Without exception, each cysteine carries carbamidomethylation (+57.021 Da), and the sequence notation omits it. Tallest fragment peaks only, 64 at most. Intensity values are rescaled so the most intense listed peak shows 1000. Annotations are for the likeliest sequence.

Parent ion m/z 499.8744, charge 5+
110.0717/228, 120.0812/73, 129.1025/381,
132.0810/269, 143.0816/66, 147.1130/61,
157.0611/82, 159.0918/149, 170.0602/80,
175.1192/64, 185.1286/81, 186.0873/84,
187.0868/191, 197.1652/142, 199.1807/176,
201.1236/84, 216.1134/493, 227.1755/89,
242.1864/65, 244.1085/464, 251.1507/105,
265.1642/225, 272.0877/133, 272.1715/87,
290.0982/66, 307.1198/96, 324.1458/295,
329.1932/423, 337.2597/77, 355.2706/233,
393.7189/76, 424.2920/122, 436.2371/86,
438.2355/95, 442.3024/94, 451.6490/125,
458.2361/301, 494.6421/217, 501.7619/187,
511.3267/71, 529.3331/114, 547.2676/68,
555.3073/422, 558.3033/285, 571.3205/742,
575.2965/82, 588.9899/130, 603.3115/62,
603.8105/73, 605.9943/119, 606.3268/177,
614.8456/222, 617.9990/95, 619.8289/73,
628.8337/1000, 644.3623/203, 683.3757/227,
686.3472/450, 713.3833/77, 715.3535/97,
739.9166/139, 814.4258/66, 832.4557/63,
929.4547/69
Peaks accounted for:
m/z 175.1192: y1 +R
m/z 272.1715: y2 +P
m/z 265.1642: y4^2+ +TR
m/z 436.2371: y7^2+ +VNE
m/z 501.7619: y8^2+ +M
m/z 558.3033: y9^2+ +L
m/z 614.8456: y10^2+ +L
m/z 683.3757: y11^2+ +H
m/z 739.9166: y12^2+ +L
m/z 555.3073: y14^3+ +GQ
m/z 588.9899: y15^3+ +T
m/z 617.9990: y16^3+ +S
m/z 242.1864: b2 +KI
m/z 355.2706: b3 +I
m/z 442.3024: b4 +S
m/z 529.3331: b5 +S
m/z 644.3623: b6 +D
m/z 606.3268: y10-NH3^2+
m/z 337.2597: b3-H2O
m/z 424.2920: b4-H2O
m/z 511.3267: b5-H2O
m/z 713.3833: b7-H2O
m/z 814.4258: b8-H2O
m/z 832.4557: precursor^3+
m/z 272.0877: internal SSD-H2O
m/z 290.0982: internal SSD
m/z 110.0717: imm(H)
Plausible peptides:
  KIISSDSTGQLHLLMVNETRPR [very high, 99%]
Formula: C106H183N33O34S; Theoretical neutral mass: 2494.3326 Da; Error: +1.2 ppm; Bonds covered: 16 of 21; Taxon: Homo sapiens; Neutral mass: 2494.336 Da

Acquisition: Biological source: Homo sapiens. Fragmented by HCD.